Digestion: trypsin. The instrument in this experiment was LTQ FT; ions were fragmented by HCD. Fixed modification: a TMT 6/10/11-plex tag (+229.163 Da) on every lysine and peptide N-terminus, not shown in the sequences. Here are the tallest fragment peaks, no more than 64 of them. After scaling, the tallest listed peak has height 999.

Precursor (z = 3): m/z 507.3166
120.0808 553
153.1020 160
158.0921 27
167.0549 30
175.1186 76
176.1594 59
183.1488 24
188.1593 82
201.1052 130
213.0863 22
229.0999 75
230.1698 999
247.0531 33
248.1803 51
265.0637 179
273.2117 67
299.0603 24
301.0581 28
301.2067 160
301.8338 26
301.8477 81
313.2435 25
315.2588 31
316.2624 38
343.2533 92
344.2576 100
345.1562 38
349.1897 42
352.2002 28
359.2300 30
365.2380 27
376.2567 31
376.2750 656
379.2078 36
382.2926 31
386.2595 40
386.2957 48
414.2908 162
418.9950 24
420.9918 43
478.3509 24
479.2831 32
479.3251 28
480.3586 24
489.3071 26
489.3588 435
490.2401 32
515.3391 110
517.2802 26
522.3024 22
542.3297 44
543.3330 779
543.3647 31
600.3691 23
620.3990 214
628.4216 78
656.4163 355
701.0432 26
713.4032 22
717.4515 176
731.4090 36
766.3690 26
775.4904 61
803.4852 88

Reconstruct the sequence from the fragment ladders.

A precursor at m/z 507.3166 with charge 3+ means a neutral mass of 1518.928 Da.

y series, read from the C-terminus, starting from water plus a proton (19.018):
y1 376.2750: +357.2572 = K(+229.16)
y2 489.3588: +113.0838 = L/I
y3 620.3990: +131.0402 = M
y4 717.4515: +97.0525 = P
The whole peptide (MH+) lies 802.48 above the last y ion, matching a gap that this step does not resolve

b ions, from the N-terminus, starting at a proton (1.007):
b1 301.2067: +300.1994 = A with the terminal +229.16
b2 414.2908: +113.0841 = L/I
b3 543.3330: +129.0422 = E
b4 656.4163: +113.0833 = L/I
b5 803.4852: +147.0689 = F

Peptide matched to the spectrum: ALELFPMLK, computed mass 1518.925 Da. The masses do not tell L from I, so that choice is not read from the ladders.

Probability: 0.99
Fragment ions: imm(F) at 120.0808; int PM-CO at 201.1052; int PM at 229.0999; tag ion at 230.1698; a1 at 273.2117; b1 at 301.2067; y4^2+ at 359.2300; y1 at 376.2750; a2 at 386.2957; b2 at 414.2908; y6^2+ at 489.3071; y2 at 489.3588; a3 at 515.3391; b3 at 543.3330; y3 at 620.3990; a4 at 628.4216; b4 at 656.4163; y4 at 717.4515; a5 at 775.4904; b5 at 803.4852